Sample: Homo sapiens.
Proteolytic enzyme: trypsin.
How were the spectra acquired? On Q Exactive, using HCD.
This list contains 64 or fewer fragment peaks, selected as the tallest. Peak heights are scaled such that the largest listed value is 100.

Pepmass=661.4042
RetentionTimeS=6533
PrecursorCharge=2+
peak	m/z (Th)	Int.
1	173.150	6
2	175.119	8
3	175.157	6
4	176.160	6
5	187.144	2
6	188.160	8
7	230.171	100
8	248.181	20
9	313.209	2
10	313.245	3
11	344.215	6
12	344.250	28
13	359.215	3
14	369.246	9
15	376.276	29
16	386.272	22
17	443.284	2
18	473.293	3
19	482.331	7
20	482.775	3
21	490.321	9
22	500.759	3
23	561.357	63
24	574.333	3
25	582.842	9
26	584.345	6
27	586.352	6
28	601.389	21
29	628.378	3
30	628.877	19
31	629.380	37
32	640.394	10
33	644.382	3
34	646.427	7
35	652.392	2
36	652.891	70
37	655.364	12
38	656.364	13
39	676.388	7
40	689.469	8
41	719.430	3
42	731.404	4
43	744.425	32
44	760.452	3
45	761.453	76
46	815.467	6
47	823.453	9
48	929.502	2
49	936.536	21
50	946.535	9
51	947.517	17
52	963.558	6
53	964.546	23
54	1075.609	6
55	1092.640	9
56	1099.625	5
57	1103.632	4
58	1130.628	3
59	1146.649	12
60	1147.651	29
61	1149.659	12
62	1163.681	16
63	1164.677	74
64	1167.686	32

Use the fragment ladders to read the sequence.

Converting the precursor at m/z 661.4042 (2+) to neutral mass gives 1320.794 Da.

y series (read from the C-terminus; start 19.018, water plus a proton):
y1 376.276: +357.258 = K(+229.16)
y2 490.321: +114.045 = N
y3 561.357: +71.036 = A
y4 676.388: +115.031 = D
y5 823.453: +147.065 = F
y6 936.536: +113.083 = L/I
Last y ion to MH+: 385.27 = R with the terminal +229.16

b ladder from the N-terminus, baseline proton = 1.007:
b1 386.272: +385.265 = R with the terminal +229.16
b3 646.427: +260.155 = a gap that fits F + L/I (order open)
b4 761.453: +115.026 = D
b6 946.535: +185.082 = a gap that fits A + N, or G + Q (order open)
Delta (MH+ - H2O - last b): 357.26 = K(+229.16)

[+229.1629]-RLFDANK[+229.1629], calculated mass 1320.792 Da, is the peptide that was matched. Note that the steps do not separate L from I.

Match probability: 0.99
Peak identities: 230.171: whole tag | 376.276: y1 | 386.272: b1 | 473.293: y2-NH3 | 482.331: b2-NH3 | 490.321: y2 | 561.357: y3 | 646.427: b3 | 652.891: precursor-NH3^2 | 676.388: y4 | 744.425: b4-NH3 | 761.453: b4 | 815.467: b5-NH3 | 823.453: y5 | 929.502: b6-NH3 | 936.536: y6 | 946.535: b6